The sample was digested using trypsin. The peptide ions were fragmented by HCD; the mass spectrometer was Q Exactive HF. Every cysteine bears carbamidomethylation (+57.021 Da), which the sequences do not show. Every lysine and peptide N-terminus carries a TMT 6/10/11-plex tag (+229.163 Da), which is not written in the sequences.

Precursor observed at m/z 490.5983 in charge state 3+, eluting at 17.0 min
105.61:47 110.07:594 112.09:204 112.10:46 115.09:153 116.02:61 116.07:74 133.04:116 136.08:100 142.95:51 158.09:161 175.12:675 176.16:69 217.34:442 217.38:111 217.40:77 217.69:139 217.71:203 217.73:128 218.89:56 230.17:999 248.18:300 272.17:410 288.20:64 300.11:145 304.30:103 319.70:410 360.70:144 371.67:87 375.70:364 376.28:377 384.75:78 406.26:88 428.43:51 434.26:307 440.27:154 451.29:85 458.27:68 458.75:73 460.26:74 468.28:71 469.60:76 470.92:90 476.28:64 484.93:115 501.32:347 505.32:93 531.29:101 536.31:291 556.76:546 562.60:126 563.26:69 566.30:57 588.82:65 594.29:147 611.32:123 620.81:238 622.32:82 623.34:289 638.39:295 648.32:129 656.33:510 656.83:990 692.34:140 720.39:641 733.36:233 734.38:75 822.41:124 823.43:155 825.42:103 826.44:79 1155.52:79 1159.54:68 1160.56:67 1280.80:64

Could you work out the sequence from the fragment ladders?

Neutral precursor mass: 1468.773 Da, from m/z 490.5983 at charge 3+.

The y series goes from the C-terminus, and its starting value is water plus a proton (19.018):
y1 376.28: +357.26 = K(+229.16)
y2 536.31: +160.03 = C(+57.02)
y3 623.34: +87.03 = S
y4 720.39: +97.05 = P
The gap from the last y ion to the whole peptide (MH+) is 749.39, which corresponds to unidentified residues

b-ion ladder, read starting at the N-terminus, from a single proton (1.007):
b2 434.26: +433.25 = a gap (could be F + G, after taking off the terminal +229.16, in either order)
b3 594.29: +160.03 = C(+57.02)

Joining the ladders at b 594.29 and y 720.39: 156.11 = R

Together the steps give <gap 433.25>CRPSCK, with each open stretch written as its mass.

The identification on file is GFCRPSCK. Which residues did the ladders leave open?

Gap 433.25 -> (tmt)-GF (433.253)
Whole peptide: calculated 1468.768 Da, measured 1468.773.

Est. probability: 99%
Peak labels: {"imm R-NH3": 112.09, "imm C(cam)": 133.04, "tag ion": 230.17, "y4^2": 360.70, "b4^2": 375.70, "y1": 376.28, "a2": 406.26, "b2": 434.26, "y2": 536.31, "a3": 566.30, "b3": 594.29, "y3": 623.34, "y4": 720.39, "b4-NH3": 733.36}